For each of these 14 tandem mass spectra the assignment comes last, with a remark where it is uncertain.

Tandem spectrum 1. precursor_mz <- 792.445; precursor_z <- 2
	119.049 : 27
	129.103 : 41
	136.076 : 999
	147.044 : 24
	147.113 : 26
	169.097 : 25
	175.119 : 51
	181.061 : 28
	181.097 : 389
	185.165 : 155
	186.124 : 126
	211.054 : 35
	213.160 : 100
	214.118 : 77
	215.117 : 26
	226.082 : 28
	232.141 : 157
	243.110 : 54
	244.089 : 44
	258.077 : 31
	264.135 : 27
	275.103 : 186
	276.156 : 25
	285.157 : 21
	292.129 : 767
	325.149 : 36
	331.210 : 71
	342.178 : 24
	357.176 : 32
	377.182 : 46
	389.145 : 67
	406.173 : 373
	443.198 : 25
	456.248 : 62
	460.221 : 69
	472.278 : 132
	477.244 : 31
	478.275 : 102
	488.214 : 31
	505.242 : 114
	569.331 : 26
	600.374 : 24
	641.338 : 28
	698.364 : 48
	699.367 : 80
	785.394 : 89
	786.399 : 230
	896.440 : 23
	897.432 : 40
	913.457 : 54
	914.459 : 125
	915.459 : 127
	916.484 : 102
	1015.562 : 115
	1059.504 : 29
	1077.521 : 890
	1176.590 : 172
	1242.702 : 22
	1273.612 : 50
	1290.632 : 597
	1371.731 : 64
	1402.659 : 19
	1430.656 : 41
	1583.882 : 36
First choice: LVENIVNAMKPVEK 90%
Molecular formula: C70H122N18O21S; Matched intensity: 10%; Protein's organism: Bacillus subtilis; Observed mass: 1582.875 Da
Ions assigned: 129.103 is y1-H2O, 147.113 is y1, 185.165 is a2, 213.160 is b2, 276.156 is y2, 456.248 is b4, 472.278 is y4, 569.331 is b5, 600.374 is y5, 1015.562 is y9, 1371.731 is y12, 1583.882 is precursor

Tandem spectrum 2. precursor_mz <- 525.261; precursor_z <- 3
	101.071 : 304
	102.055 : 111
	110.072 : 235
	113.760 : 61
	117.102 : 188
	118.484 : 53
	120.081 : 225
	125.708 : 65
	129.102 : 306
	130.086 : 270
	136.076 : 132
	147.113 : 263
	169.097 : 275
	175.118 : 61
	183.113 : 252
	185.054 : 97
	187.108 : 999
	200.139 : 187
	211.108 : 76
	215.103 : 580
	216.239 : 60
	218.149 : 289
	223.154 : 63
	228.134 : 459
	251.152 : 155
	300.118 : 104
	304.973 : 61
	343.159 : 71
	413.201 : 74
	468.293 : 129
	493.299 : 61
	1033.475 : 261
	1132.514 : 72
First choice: VDVQVDDGFMHIAK 90%
Molecular formula: C69H108N18O22S; Matched intensity: 73%; Protein's organism: Bacillus subtilis; Observed mass: 1572.761 Da
Ions assigned: 101.071 is imm Q, 110.072 is imm H, 120.081 is imm F, 129.102 is y1-H2O, 130.086 is y1-NH3, 147.113 is y1, 187.108 is a2, 200.139 is y2-H2O, 215.103 is b2, 218.149 is y2, 223.154 is int. HI-CO, 228.134 is int. VQ, 251.152 is int. HI, 343.159 is int. DVQ, 468.293 is y4, 1033.475 is y9

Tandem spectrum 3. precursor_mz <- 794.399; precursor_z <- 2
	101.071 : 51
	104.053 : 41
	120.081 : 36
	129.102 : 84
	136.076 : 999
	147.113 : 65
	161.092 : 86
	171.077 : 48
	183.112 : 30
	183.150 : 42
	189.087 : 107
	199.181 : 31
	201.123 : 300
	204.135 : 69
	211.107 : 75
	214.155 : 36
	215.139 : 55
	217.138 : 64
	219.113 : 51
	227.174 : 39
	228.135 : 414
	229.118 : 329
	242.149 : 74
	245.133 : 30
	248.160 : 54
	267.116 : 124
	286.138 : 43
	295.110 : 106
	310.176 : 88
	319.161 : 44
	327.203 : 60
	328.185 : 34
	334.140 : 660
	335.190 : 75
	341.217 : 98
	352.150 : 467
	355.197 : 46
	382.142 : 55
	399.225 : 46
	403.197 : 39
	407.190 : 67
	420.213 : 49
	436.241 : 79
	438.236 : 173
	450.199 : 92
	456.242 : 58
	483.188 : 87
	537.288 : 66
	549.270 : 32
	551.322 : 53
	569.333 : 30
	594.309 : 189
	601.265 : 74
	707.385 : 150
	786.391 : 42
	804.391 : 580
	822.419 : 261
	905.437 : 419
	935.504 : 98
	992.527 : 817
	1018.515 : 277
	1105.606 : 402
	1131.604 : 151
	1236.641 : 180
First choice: TSYMLGIDIGTTSTK 99%
Molecular formula: C68H114N16O25S; Matched intensity: 64%; Protein's organism: Bacillus subtilis; Observed mass: 1586.783 Da
Ions assigned: 104.053 is imm M, 129.102 is y1-H2O, 136.076 is imm Y, 147.113 is y1, 161.092 is a2, 171.077 is b2-H2O, 189.087 is b2, 201.123 is int. ID-CO, 217.138 is int. ML-CO, 229.118 is int. ID, 245.133 is int. ML, 248.160 is y2, 267.116 is int. YM-CO, 286.138 is int. GID, 295.110 is int. YM, 334.140 is b3-H2O, 335.190 is y3, 352.150 is b3, 382.142 is int. SYM, 399.225 is int. LGID, 403.197 is y8-NH3(2+), 436.241 is y4, 483.188 is b4, 537.288 is y5, 594.309 is y6, 707.385 is y7, 822.419 is y8, 935.504 is y9, 992.527 is y10, 1105.606 is y11, 1236.641 is y12

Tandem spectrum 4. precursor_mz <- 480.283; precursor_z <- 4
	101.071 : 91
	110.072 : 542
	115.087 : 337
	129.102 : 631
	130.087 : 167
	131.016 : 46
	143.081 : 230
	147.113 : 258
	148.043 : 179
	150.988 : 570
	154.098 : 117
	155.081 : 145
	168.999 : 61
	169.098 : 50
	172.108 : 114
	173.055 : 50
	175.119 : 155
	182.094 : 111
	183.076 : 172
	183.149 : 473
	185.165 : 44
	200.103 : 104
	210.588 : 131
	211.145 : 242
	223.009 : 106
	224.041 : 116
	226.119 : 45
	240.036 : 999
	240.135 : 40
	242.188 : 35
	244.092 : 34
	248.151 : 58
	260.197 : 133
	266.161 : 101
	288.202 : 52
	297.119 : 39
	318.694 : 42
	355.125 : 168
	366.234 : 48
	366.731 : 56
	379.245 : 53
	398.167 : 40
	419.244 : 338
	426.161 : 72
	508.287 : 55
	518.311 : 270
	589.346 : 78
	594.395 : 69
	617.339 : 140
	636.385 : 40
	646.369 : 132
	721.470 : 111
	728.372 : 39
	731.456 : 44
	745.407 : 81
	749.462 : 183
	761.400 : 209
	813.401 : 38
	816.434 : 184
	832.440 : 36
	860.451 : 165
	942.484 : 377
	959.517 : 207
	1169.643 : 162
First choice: HKIEKLPLVDDQNKLK 99%
Molecular formula: C86H148N24O25; Matched intensity: 34%; Protein's organism: Bacillus subtilis; Observed mass: 1917.103 Da
Ions assigned: 101.071 is imm Q, 110.072 is imm H, 129.102 is y1-H2O, 130.087 is y1-NH3, 147.113 is y1, 242.188 is y2-H2O, 248.151 is b2-H2O, 260.197 is y2, 266.161 is b2, 318.694 is b5(2+), 366.234 is b6-H2O(2+), 379.245 is b3, 508.287 is b4, 636.385 is b5, 721.470 is a6, 731.456 is b6-H2O, 749.462 is b6, 860.451 is y7, 942.484 is y8-NH3, 959.517 is y8, 1169.643 is y10

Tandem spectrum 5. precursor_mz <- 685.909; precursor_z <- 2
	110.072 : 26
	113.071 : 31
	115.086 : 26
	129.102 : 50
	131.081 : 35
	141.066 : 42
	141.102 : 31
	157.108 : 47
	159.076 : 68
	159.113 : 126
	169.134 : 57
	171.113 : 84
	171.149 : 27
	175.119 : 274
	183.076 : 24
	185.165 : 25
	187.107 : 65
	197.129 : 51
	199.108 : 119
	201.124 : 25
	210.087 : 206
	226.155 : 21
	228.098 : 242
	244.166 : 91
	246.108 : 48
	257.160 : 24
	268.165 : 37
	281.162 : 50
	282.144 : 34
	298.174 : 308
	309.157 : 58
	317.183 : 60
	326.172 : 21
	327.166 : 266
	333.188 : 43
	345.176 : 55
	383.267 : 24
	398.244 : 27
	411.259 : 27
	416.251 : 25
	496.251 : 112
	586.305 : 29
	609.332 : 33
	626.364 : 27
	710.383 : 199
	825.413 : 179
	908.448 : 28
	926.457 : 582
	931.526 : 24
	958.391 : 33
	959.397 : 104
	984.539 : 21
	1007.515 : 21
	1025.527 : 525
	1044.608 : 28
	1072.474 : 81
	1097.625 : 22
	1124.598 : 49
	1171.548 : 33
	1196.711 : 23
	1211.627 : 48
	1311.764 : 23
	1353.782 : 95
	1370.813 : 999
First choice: RAVIGESIGTIVR 90%
Molecular formula: C59H107N19O18; Matched intensity: 24%; Protein's organism: Bacillus subtilis; Observed mass: 1369.803 Da
Ions assigned: 157.108 is y1-H2O, 175.119 is y1, 257.160 is y2-NH3, 609.332 is b6-NH3, 626.364 is b6, 931.526 is y9, 984.539 is b10, 1044.608 is y10, 1097.625 is b11, 1196.711 is b12, 1370.813 is precursor

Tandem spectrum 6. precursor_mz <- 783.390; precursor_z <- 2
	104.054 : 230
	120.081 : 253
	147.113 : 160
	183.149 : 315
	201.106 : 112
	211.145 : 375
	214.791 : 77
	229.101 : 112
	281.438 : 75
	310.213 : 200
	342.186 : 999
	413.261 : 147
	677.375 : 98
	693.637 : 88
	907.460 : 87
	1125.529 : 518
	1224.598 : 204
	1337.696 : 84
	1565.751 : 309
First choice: MPLVSMTEMLNTAK 90%
Molecular formula: C66H116N16O21S3; Matched intensity: 79%; Protein's organism: Bacillus subtilis; Observed mass: 1564.765 Da
Ions assigned: 104.054 is imm M, 147.113 is y1, 183.149 is int. PL-CO, 201.106 is a2, 211.145 is int. PL, 229.101 is b2, 310.213 is int. PLV, 342.186 is b3, 677.375 is y6, 907.460 is y8, 1125.529 is y10, 1224.598 is y11, 1337.696 is y12

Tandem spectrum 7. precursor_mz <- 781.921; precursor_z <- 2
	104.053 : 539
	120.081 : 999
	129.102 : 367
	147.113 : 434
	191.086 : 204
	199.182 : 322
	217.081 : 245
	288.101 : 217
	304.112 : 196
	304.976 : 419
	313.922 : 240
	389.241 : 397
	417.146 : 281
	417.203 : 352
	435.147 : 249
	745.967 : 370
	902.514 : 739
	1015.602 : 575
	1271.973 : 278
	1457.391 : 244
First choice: MSSELLDALTILEK 90%
Molecular formula: C68H119N15O24S; Matched intensity: 58%; Protein's organism: Bacillus subtilis; Observed mass: 1561.827 Da
Ions assigned: 104.053 is imm M, 129.102 is y1-H2O, 147.113 is y1, 191.086 is a2, 217.081 is int. SE, 288.101 is b3-H2O, 304.112 is int. SSE, 389.241 is y3, 417.146 is b4-H2O, 435.147 is b4, 902.514 is y8, 1015.602 is y9

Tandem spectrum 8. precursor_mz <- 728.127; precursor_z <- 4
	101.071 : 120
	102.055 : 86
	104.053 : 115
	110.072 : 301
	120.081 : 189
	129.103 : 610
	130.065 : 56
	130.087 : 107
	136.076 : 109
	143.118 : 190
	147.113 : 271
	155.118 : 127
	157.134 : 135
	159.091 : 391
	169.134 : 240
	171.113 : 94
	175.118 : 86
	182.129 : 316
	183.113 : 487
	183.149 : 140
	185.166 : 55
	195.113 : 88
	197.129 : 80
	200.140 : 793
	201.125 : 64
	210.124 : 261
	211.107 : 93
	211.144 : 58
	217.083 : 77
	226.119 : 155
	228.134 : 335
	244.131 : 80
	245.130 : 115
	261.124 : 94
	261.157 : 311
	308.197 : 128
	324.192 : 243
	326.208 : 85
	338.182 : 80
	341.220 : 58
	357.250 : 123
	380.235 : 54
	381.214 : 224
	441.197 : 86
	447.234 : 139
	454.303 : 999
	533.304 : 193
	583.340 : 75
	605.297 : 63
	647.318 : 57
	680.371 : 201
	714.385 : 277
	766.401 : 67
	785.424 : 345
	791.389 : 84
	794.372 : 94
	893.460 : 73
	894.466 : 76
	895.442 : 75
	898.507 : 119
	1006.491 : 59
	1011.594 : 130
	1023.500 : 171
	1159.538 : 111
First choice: SGALRDMVQNHIMQM(ox)VALLAMEPPIK 80%; else SGALRDMVQNHIM(ox)QMVALLAMEPPIK 10%
Protein's organism: Bacillus subtilis; Observed mass: 2908.479 Da
Ions assigned for the leading candidate: 101.071 is imm Q, 102.055 is imm E, 104.053 is imm M, 110.072 is imm H, 129.103 is y1-H2O, 130.087 is y1-NH3, 147.113 is y1, 308.197 is int. PPI, 357.250 is y3, 454.303 is y4, 533.304 is y10-NH3(2+), 583.340 is y5, 605.297 is b11(2+), 714.385 is y6, 785.424 is y7, 791.389 is b14(2+), 898.507 is y8, 1006.491 is b18(2+), 1011.594 is y9

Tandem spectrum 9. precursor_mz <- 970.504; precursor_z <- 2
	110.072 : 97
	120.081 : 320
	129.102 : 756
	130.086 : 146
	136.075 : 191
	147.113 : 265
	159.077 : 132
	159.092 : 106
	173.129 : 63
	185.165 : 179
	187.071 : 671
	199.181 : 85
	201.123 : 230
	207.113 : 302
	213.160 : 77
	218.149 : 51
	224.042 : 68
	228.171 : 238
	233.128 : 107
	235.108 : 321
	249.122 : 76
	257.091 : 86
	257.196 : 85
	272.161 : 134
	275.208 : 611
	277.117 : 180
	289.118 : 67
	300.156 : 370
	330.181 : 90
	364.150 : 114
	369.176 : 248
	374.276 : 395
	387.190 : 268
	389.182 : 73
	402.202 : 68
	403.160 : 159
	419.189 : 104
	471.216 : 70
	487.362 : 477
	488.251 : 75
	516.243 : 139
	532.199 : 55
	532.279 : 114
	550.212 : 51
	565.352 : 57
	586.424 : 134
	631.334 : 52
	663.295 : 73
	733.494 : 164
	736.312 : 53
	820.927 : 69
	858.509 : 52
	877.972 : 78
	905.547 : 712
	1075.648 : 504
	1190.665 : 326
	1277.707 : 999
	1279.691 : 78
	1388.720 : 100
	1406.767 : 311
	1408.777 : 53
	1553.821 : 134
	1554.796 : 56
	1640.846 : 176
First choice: GEISFESDGIGDFVIVKK 99%
Molecular formula: C88H138N20O29; Matched intensity: 83%; Protein's organism: Bacillus subtilis; Observed mass: 1938.993 Da
Ions assigned: 120.081 is imm F, 129.102 is y1-H2O, 130.086 is y1-NH3, 147.113 is y1, 159.077 is a2, 173.129 is int. IS-CO, 185.165 is int. VI-CO, 187.071 is b2, 201.123 is int. IS, 207.113 is int. SF-CO, 213.160 is int. VI, 228.171 is int. VK, 235.108 is int. SF, 249.122 is int. FE-CO, 257.196 is y2-H2O, 272.161 is a3, 275.208 is y2, 277.117 is int. FE, 300.156 is b3, 364.150 is int. SFE, 369.176 is b4-H2O, 374.276 is y3, 387.190 is b4, 487.362 is y4, 516.243 is b5-H2O, 586.424 is y5, 663.295 is b6, 733.494 is y6, 820.927 is y15(2+), 905.547 is y8, 1075.648 is y10, 1190.665 is y11, 1277.707 is y12, 1388.720 is y13-H2O, 1406.767 is y13, 1553.821 is y14, 1640.846 is y15

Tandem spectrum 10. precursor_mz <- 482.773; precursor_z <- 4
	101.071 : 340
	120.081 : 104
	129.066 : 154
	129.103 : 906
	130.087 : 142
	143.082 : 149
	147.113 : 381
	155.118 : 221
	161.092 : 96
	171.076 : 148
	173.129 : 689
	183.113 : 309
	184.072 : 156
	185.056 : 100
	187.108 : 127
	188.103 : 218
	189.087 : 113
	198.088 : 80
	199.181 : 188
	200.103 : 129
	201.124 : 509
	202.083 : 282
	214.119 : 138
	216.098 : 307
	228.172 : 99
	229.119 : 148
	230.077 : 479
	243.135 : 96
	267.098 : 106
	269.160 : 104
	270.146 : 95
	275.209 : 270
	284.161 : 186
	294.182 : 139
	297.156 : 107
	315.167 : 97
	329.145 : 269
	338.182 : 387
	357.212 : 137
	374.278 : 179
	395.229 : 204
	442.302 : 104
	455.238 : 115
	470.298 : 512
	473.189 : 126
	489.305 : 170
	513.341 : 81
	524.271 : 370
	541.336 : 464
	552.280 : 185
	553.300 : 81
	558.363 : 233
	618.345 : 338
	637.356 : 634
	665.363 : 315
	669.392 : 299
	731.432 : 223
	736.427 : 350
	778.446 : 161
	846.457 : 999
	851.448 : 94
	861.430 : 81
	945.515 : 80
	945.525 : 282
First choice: KVEIAQVNTVDIEDVKK 99%
Molecular formula: C84H146N22O29; Matched intensity: 41%; Protein's organism: Bacillus subtilis; Observed mass: 1927.063 Da
Ions assigned: 101.071 is imm Q, 129.103 is y1-H2O, 130.087 is y1-NH3, 147.113 is y1, 228.172 is b2, 275.209 is y2, 297.156 is int. VNT-H2O, 315.167 is int. VNT, 357.212 is b3, 374.278 is y3, 442.302 is a4, 470.298 is b4, 473.189 is int. DIED, 489.305 is y4, 513.341 is a5, 541.336 is b5, 618.345 is y5, 669.392 is b6, 731.432 is y6, 846.457 is y7, 945.525 is y8

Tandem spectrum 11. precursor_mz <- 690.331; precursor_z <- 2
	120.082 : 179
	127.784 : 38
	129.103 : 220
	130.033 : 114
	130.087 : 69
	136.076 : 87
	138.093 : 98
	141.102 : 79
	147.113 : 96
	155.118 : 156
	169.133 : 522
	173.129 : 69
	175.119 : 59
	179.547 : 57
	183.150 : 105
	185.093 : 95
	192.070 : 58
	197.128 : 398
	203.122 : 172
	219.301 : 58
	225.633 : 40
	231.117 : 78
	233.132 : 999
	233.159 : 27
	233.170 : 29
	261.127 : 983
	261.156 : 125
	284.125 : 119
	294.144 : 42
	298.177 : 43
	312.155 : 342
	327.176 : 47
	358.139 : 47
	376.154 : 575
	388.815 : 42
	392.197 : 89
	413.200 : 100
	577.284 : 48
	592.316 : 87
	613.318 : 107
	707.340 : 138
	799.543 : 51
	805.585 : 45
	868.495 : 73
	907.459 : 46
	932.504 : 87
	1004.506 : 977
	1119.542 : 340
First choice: M(ox)LDPSIDSLMNK 99%
Molecular formula: C57H98N14O21S2; Matched intensity: 68%; Protein's organism: Bacillus subtilis; Observed mass: 1378.647 Da
Ions assigned: 129.103 is y1-H2O, 130.087 is y1-NH3, 147.113 is y1, 185.093 is int. PS, 197.128 is b2-CH4SO, 233.132 is a2, 261.127 is b2, 261.156 is y2, 298.177 is int. PSI, 312.155 is b3-CH4SO, 376.154 is b3, 392.197 is y3, 592.316 is y5, 613.318 is int. PSIDSL, 707.340 is y6, 907.459 is y8, 1004.506 is y9, 1119.542 is y10

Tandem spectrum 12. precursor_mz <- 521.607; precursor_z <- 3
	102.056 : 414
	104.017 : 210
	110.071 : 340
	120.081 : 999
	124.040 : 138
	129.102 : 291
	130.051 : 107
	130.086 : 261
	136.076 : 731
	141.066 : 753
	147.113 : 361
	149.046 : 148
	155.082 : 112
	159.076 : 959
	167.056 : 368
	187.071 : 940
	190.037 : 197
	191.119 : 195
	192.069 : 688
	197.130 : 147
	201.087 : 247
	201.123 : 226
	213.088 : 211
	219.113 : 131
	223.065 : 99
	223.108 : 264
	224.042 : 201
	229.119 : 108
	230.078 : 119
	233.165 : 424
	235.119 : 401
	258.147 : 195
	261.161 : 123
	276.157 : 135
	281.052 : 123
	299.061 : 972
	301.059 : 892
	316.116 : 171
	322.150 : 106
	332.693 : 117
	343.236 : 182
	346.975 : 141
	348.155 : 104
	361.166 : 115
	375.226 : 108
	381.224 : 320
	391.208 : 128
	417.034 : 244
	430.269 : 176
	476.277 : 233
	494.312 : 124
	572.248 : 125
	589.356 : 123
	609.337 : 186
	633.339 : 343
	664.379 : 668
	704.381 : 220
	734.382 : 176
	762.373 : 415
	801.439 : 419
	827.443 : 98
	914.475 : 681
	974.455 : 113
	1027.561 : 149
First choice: AYRLEEPDLTVEK 99%
Molecular formula: C69H111N17O24; Matched intensity: 24%; Protein's organism: Bacillus subtilis; Observed mass: 1561.799 Da
Ions assigned: 102.056 is imm E, 129.102 is y1-H2O, 130.086 is y1-NH3, 136.076 is imm Y, 147.113 is y1, 258.147 is y2-H2O, 276.157 is y2, 375.226 is y3, 391.208 is b3, 476.277 is y4, 589.356 is y5, 633.339 is b5, 704.381 is y6, 734.382 is a6, 762.373 is b6, 801.439 is y7, 974.455 is b8

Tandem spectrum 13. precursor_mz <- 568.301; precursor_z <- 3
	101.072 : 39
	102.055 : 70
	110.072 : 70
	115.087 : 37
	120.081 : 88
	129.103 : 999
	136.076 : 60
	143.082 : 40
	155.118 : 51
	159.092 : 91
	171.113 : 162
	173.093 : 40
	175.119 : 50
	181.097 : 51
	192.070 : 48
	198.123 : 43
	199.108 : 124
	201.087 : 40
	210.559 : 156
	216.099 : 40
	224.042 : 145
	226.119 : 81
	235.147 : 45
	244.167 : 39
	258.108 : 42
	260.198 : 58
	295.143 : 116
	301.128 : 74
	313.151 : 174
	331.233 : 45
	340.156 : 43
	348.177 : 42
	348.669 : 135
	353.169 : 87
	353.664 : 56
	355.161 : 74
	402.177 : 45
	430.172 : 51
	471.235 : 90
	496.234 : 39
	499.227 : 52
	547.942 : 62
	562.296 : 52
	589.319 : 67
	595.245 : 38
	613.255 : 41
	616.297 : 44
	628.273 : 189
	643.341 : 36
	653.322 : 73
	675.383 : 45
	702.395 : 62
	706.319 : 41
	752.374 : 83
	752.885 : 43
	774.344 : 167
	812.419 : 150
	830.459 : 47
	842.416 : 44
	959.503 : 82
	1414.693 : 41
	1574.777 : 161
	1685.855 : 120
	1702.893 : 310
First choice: KAAEESKEQIEEALK 90%
Molecular formula: C72H123N19O28; Matched intensity: 32%; Protein's organism: Bacillus subtilis; Observed mass: 1701.881 Da
Ions assigned: 101.072 is imm Q, 102.055 is imm E, 129.103 is y1-H2O, 260.198 is y2, 331.233 is y3, 562.296 is precursor-H2O(3+), 589.319 is y5, 616.297 is b6, 643.341 is y11-H2O(2+), 702.395 is y6, 752.374 is y13(2+), 830.459 is y7, 959.503 is y8, 1414.693 is y12-H2O, 1574.777 is y14

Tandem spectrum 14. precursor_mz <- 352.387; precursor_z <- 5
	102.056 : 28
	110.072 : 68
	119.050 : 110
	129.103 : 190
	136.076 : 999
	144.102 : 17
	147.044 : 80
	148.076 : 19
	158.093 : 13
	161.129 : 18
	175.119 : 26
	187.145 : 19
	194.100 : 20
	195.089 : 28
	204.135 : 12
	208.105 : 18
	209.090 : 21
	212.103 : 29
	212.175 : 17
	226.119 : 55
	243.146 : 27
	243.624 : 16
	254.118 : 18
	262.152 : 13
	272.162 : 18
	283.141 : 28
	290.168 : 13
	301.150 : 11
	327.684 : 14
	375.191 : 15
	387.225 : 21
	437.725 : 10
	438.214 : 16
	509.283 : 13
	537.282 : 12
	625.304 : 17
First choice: SKSHANIGTIGHVDHGK 60%
Observed mass: 1756.899 Da
Ions assigned: 110.072 is imm H, 129.103 is y1-H2O, 204.135 is y2, 212.103 is b4-NH3(2+), 375.191 is y7(2+), 438.214 is y4-H2O, 537.282 is y5-H2O, 625.304 is b6

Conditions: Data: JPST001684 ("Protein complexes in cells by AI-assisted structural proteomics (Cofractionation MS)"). Sampled organism(s): Bacillus subtilis subsp. subtilis str. 168. Digestion protease: trypsin. Measured on Q Exactive.